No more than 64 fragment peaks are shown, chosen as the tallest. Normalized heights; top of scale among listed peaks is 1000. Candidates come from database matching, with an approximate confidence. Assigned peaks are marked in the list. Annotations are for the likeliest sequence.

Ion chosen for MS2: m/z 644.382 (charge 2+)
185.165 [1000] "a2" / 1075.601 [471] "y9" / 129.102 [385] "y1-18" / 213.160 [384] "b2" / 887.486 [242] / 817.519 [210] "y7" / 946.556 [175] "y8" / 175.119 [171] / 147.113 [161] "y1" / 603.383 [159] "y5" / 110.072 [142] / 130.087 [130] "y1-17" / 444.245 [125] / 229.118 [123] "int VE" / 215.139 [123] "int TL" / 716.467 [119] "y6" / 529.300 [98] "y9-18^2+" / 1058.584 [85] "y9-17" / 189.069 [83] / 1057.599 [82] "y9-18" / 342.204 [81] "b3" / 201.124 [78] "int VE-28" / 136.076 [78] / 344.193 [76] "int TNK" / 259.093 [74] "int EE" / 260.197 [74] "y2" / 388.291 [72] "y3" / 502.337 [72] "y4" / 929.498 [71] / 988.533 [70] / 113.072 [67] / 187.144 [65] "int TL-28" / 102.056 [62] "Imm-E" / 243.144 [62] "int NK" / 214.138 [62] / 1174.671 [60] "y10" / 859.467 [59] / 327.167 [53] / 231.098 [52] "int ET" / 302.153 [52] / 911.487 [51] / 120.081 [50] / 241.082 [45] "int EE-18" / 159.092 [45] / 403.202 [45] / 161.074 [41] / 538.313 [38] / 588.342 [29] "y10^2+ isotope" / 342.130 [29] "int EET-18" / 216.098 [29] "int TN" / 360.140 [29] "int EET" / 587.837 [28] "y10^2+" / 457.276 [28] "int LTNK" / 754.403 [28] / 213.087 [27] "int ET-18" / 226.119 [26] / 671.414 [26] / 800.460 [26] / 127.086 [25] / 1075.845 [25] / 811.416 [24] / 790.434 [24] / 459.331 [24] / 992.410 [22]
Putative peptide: IVEETLTNKIK
Reliability: 0.99
Elemental formula: C57H102N14O19
Calculated mass: 1286.7446 Da
Share of listed intensity explained: 73%
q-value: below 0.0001
Observed mass: 1286.749 Da
Order taken from the database: none

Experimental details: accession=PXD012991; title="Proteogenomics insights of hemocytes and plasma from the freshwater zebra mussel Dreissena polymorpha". Origin (species): Dreissena polymorpha. Protein cleavage by trypsin. Spectrometer: Q Exactive.